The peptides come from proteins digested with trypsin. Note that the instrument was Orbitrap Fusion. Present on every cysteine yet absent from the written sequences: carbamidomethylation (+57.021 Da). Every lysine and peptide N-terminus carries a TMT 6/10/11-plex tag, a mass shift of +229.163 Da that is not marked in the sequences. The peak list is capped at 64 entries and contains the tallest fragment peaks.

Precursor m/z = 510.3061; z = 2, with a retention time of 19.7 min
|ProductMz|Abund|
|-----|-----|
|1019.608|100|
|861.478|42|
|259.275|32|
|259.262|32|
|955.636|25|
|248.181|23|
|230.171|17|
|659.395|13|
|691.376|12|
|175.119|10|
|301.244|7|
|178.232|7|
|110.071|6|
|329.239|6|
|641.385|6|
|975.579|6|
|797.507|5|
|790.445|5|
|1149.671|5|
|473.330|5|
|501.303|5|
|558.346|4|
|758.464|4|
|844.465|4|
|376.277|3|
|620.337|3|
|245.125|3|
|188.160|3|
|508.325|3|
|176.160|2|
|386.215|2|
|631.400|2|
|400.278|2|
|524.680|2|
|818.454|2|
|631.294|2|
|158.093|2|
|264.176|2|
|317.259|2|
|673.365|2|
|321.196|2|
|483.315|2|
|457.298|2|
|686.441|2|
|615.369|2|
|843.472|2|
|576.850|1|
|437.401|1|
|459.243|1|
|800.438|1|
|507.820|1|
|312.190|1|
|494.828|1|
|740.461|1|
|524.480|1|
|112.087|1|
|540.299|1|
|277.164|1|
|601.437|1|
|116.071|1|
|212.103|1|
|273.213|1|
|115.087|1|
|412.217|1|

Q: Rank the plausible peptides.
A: VAGTTVSR, near certain, 99%

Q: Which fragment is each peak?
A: 175.12 = y1+ | 620.34 = y6+ | 691.38 = y7+ | 329.24 = b1+ | 400.28 = b2+ | 457.30 = b3+ | 558.35 = b4+ | 659.40 = b5+ | 758.46 = b6+ | 158.09 = y1-NH3+ | 245.13 = y2-NH3+ | 673.37 = y7-H2O+ | 641.39 = b5-H2O+ | 301.24 = a1+ | 631.40 = a5+ | 501.30 = precursor-H2O++ | 1019.61 = precursor+ | 112.09 = R-NH3 immonium | 230.17 = cleaved tag

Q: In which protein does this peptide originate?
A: DNA ligase (ligA, O31498), residues 344 to 351.